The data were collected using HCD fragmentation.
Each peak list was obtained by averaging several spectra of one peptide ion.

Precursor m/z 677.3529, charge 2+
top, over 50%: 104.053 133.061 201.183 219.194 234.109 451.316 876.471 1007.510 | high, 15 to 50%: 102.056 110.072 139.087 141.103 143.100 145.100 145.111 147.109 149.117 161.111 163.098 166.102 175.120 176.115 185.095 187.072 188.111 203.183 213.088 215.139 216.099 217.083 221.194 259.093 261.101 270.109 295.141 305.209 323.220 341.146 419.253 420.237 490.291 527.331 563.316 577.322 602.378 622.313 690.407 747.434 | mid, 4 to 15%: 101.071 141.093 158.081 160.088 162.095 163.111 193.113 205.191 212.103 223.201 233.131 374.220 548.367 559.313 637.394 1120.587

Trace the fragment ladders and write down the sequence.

The precursor, m/z 677.3529 with charge state 2+, has neutral mass 1352.691 Da.

b ladder as read from the N-terminus, with a proton (1.007) as the base:
b1 419.253: +418.246 = N with the terminal +304.21
b2 490.291: +71.038 = A
b3 577.322: +87.031 = S
b4 690.407: +113.085 = L/I
b5 747.434: +57.027 = G
b6 876.471: +129.037 = E
b7 1007.510: +131.039 = M
b8 1120.587: +113.077 = L/I
MH+ less water exceeds the last b ion by 215.10, corresponding to maybe N + T, or Q + S; order not shown

Result: (itraq8)-NASLGEML<215.10>, incomplete where a mass is shown. L stands for leucine or isoleucine, which have the same mass.

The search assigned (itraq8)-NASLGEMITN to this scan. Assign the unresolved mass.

215.10 = TN (calculated 215.091)
Calculated mass 1352.691 Da; observed 1352.691 Da.

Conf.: 99%
Fragment annotation: y1 (133.061), y2 (234.109), b1 (419.253), b2 (490.291), b3 (577.322), b4 (690.407), b5 (747.434), b6 (876.471), b7 (1007.510), b8 (1120.587), y2-H2O (216.099), y2-NH3 (217.083), b3-H2O (559.313), imm. E (102.056), imm. M (104.053), tag ion (305.209)